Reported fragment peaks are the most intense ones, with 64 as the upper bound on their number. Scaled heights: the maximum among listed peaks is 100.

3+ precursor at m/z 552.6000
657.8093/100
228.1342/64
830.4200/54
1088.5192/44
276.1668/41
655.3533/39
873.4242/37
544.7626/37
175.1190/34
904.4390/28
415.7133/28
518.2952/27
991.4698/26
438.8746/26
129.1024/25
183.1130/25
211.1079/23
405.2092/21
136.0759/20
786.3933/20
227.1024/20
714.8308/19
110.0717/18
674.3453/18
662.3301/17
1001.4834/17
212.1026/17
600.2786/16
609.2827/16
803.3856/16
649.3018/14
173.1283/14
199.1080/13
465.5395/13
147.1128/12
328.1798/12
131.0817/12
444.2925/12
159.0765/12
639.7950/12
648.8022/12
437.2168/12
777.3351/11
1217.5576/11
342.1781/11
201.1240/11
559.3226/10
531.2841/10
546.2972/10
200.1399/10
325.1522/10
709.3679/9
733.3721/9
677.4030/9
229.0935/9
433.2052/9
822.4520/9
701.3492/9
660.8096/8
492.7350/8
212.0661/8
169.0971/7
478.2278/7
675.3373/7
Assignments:
y1 +R 175.12
y2 +T 276.17
y3 +E 405.21
y4 +L 518.30
y5 +H 655.35
y5^2 328.18
y6 +M 786.39
y7 +S 873.42
y7^2 437.22
y8 +Q 1001.48
y9 +S 1088.52
y9^2 544.76
y10 +E 1217.56
y10^2 609.28
y11^2 +P 657.81
y11^3 438.87
y12^2 +N 714.83
b2 +LN 228.13
b3 +N 342.18
y8-NH3^2 492.74
y10-H2O^2 600.28
y11-H2O^2 648.80
y11-NH3^2 649.30
b2-NH3 211.11
b3-NH3 325.15
a2 200.14
int PE-CO 199.11
int NP 212.10
int PE 227.10
int NN 229.09
immonium H 110.07
Rank 1: LNNPESQSMHLETR - 99%
Modified residues: none
Formula: C67H110N22O25S
Calculated mass: 1654.7733 Da
Explained intensity: 61%
Cleavages seen: 12 of 13
Source protein: Eukaryotic translation initiation factor 3 subunit A (EIF3A, Q14152)
Protein positions: 220-233
Taxon: Homo sapiens
Neutral mass: 1654.778 Da

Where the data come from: The sample was obtained from Homo sapiens. Peptide fragmentation: HCD.